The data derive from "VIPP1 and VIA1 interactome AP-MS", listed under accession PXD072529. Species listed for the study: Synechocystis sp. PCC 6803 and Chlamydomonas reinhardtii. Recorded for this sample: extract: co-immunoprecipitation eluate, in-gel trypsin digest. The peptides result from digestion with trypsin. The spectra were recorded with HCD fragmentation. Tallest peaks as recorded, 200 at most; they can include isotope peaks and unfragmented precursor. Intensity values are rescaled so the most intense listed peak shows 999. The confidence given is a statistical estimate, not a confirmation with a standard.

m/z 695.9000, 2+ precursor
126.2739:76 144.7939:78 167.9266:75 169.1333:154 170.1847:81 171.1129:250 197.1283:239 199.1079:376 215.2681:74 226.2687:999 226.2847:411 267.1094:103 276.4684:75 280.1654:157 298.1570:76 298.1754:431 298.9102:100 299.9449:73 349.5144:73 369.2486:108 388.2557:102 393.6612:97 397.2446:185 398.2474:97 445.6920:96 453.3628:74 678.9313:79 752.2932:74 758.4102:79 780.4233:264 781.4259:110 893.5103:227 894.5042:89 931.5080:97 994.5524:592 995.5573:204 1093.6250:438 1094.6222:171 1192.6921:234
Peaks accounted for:
388.2557  y3
780.4233  y6
893.5103  y7
994.5524  y8
1093.6250  y9
1192.6921  y10
199.1079  b2
298.1754  b3
397.2446  b4
280.1654  b3-H2O
171.1129  a2
369.2486  a4
169.1333  int(PV-CO)
197.1283  int(PV)
398.2474  b4 isotope
781.4259  y6 isotope
995.5573  y8 isotope
1094.6222  y9 isotope
Hits: {"TPVVTLTYQQLK": 0.99}
Theoretical neutral mass: 1389.7868 Da; Matched intensity: 59%; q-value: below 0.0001; Source protein: DNA-directed RNA polymerase subunit beta'' (rpoC2, Q7PCJ6); Position in protein: 2659-2670; Organism: Chlamydomonas reinhardtii; Observed mass: 1389.785 Da; Order not shown by the fragments: T1-P2, T7-Q9, Q10-K12